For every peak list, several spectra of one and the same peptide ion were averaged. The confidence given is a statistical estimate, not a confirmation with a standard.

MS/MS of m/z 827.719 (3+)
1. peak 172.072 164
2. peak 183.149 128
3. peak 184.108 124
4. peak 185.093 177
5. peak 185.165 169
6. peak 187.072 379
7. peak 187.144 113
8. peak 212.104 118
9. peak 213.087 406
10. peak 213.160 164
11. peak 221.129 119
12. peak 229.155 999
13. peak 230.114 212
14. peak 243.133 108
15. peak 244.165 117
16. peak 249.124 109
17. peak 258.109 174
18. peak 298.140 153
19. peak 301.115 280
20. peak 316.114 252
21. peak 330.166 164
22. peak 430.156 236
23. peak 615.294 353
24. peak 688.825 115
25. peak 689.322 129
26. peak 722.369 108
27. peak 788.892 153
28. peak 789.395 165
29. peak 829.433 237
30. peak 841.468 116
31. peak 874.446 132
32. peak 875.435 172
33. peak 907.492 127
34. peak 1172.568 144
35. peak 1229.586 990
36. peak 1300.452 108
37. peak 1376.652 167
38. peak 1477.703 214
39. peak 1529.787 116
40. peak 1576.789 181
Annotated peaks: y6 722.369 | y9 1172.568 | y13 1576.789 | y13²⁺ 788.892 | b2 213.087 | a2 185.093 | y13²⁺ isotope 789.395
Candidate: Q(-17.03)TPDIGYM(+15.99)PGHLTWYFGEELK (tentative)

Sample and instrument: Sample origin: Escherichia coli. Note that fragmentation was by HCD.